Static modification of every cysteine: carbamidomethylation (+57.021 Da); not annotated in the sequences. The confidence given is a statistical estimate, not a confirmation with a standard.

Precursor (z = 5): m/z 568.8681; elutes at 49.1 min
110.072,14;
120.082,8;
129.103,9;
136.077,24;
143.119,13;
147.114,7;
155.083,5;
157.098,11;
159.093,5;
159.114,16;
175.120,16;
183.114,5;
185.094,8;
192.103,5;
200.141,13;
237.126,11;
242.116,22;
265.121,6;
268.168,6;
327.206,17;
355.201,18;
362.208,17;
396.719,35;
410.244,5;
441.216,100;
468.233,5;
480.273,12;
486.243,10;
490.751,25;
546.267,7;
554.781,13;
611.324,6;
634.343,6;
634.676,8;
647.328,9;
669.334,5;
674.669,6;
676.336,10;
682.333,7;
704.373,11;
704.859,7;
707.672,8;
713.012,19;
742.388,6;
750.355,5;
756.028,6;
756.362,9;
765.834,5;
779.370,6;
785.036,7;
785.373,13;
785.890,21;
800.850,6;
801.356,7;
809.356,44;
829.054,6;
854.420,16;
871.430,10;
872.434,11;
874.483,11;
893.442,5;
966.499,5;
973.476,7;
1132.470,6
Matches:
- SPGLMSEDSNLHYADIQVCSRPHAR [0.90]
PTMs: only the fixed ones; Formula: C118H186N38O40S2; Mass error: -3.1 ppm; Bond coverage: 8 of 24; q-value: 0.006; Protein match: Uncharacterized protein C11orf52 (C11orf52, Q96A22); Measured neutral mass: 2839.304 Da; Order taken from the database: S1-P2, S6-D15, I16-C19, S20-R21, P22-A24
Marked peaks: 110.072 = immonium H; 136.077 = immonium Y; 157.098 = a2; 175.120 = y1; 185.094 = b2; 242.116 = b3; 268.168 = int PGL; 327.206 = a4; 355.201 = b4; 362.208 = y6++; 468.233 = b5-H2O; 480.273 = y4; 486.243 = b5; 809.356 = b15++

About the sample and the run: The sample analysed here came from Homo sapiens. Conditions of this sample: strain: HEK293T; material: cells. The proteins were cleaved with trypsin. The spectra were recorded on Orbitrap Fusion Lumos.